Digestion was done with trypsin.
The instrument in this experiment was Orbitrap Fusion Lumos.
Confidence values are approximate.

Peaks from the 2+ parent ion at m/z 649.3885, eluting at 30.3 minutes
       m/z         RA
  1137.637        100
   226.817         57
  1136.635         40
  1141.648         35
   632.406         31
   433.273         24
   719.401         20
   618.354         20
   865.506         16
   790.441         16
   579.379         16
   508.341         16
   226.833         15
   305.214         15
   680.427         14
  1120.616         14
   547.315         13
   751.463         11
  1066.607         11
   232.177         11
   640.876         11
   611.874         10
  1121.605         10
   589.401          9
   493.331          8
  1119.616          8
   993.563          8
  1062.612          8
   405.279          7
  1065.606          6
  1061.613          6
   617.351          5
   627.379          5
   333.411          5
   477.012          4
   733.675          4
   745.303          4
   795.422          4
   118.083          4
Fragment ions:
y2: 508.341
y3: 579.379
y4: 680.427
y5: 751.463
y6: 865.506
b1: 433.273
b2: 547.315
b3: 618.354
b4: 719.401
b5: 790.441
b6++: 611.874
a1: 405.279
parent-NH3++: 640.876
whole tag: 305.214
Possible peptides:
#1 [TMTpro]-QNATAK[TMTpro]G	firm, 99%
Elemental formula: C43[13C]14H98N12[15N]4O17; Measured neutral mass: 1296.762 Da; Order not fixed by the main ion series: none